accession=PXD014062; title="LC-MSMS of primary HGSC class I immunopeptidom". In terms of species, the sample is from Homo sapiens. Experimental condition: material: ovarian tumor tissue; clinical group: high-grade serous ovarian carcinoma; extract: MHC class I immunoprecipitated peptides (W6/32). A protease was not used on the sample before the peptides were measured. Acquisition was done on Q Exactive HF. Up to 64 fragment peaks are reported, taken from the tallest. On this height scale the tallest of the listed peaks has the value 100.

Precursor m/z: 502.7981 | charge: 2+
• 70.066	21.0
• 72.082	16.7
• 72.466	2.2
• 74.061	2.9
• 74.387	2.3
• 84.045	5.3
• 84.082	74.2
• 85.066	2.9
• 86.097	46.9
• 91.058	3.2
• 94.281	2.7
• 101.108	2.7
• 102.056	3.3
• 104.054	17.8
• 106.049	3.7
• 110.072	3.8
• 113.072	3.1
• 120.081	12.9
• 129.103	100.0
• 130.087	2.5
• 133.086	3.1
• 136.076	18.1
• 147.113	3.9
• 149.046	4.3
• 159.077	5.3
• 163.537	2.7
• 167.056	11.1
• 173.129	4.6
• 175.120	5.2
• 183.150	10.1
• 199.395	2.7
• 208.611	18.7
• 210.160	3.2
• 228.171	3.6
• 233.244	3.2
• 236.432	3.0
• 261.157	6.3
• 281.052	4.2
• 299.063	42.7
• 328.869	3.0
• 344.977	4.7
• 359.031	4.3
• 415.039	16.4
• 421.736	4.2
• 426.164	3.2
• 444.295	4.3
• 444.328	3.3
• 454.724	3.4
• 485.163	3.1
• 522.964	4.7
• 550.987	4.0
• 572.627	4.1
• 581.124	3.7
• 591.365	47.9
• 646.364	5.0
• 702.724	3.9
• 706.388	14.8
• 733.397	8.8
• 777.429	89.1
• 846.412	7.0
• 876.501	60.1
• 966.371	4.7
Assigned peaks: 175.12 y1 +R, 444.30 y4 +GLV, 591.37 y5 +F, 706.39 y6 +D, 777.43 y7 +A, 876.50 y8 +V, 228.17 b2 +KV, 210.16 b2-H2O, 101.11 a1, 72.08 immonium V, 84.08 immonium K-NH3, 86.10 immonium L/I, 120.08 immonium F
Proposed sequence: KVADFGLVR
Est. probability: 99%
Modified residues: none; Error: +0.2 ppm; Backbone bonds with an ion: 6 of 8; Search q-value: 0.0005; Species: Homo sapiens; Measured neutral mass: 1003.582 Da